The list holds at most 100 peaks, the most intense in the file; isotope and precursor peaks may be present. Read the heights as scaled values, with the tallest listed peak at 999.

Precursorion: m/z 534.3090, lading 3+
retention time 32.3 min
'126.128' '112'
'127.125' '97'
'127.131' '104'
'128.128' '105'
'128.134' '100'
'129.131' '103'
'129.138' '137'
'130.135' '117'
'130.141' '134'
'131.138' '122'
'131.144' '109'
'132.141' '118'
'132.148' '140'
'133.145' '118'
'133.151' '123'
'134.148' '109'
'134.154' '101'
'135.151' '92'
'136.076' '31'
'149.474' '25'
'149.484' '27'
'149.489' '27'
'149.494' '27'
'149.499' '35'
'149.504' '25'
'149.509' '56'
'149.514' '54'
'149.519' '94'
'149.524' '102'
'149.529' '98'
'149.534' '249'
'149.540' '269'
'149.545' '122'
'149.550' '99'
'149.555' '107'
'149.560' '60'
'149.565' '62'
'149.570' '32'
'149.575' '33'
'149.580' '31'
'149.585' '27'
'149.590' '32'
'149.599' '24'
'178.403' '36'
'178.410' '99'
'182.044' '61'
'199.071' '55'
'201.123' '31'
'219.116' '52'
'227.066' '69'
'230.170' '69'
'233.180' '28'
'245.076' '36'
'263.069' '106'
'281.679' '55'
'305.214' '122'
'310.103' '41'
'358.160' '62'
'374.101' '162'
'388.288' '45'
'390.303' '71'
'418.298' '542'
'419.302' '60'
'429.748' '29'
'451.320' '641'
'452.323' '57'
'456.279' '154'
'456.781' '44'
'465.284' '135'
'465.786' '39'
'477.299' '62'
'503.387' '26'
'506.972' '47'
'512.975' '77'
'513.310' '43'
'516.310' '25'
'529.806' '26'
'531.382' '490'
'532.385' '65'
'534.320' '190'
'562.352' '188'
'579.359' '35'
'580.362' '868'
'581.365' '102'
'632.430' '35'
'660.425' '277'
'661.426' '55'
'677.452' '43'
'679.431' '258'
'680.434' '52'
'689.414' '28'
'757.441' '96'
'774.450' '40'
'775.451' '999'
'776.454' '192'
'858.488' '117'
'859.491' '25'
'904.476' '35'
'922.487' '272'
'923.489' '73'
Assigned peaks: 451.320 is y1; 580.362 is y2; 679.431 is y3; 418.298 is b1; 531.382 is b2; 660.425 is b3; 775.451 is b4; 922.487 is b5; 562.352 is y2-H2O; 281.679 is y2-H2O²⁺; 757.441 is b4-H2O; 858.488 is b5-CH4SO; 904.476 is b5-H2O; 390.303 is a1; 503.387 is a2; 632.430 is a3; 512.975 is p-CH4SO³⁺; 227.066 is int. ED-H2O; 245.076 is int. ED; 263.069 is int. DM[Oxidation]; 358.160 is int. LED; 305.214 is tag ion; 126.128 is reporter ion; 127.125 is reporter ion; 127.131 is reporter ion; 128.128 is reporter ion; 128.134 is reporter ion; 129.131 is reporter ion; 129.138 is reporter ion; 130.135 is reporter ion; 130.141 is reporter ion; 131.138 is reporter ion; 131.144 is reporter ion; 132.141 is reporter ion; 132.148 is reporter ion; 133.145 is reporter ion; 133.151 is reporter ion; 134.148 is reporter ion; 134.154 is reporter ion; 135.151 is reporter ion; 419.302 is b1 M+1; 452.323 is y1 M+1; 513.310 is p-CH4SO³⁺ M+1; 532.385 is b2 M+1; 581.365 is y2 M+1; 661.426 is b3 M+1; 680.434 is y3 M+1; 776.454 is b4 M+1; 859.491 is b5-CH4SO M+1; 923.489 is b5 M+1
Candidate sequences: {"[TMTpro]-LLEDM[Oxidation]VEK[TMTpro]": 0.99}
Precursor mass error: +0.8 ppm; Backbone bonds with an ion: 7 of 7; Source protein: Mammaglobin-B (SCGB2A1, O75556); Residues: 24-31; Taxon: Homo sapiens

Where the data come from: Taxonomy: Homo sapiens. Protease used: trypsin. The mass spectrometer used was Orbitrap Fusion Lumos, with HCD as the fragmentation method.